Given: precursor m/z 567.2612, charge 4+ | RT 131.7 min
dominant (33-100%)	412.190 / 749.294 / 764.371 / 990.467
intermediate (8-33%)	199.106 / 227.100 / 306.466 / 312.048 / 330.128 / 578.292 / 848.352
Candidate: DRAS[+79.9663]PAAVEEAVPEWASC[+57.0215]LK (90%)
Modifications: phosphorylation on S4 and carbamidomethylation on C18 | Calculated mass: 2265.0137 Da | Backbone bonds with an ion: 4 of 19 | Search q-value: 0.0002 | Measured neutral mass: 2265.016 Da | Order not shown by the fragments: D1-A7, V8-V12, P13-E14, A16-K20
Peak assignments: 578.292: y5, 764.371: y6, 990.467: y8, 749.294: b7, 412.190: b4-H3PO4, 199.106: int. PE-CO, 227.100: int. PE, 330.128: int. EEA

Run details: The study covers Macaca mulatta and Rattus norvegicus. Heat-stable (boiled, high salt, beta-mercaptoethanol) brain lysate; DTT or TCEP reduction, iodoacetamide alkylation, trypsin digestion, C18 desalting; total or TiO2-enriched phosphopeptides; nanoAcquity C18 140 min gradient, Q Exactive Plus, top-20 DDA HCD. The sample: material: dorsolateral prefrontal cortex; time: 7 years of age; age group: young; extract: heat-stable fraction, TiO2 phosphopeptide enrichment. Proteolysis was carried out with trypsin.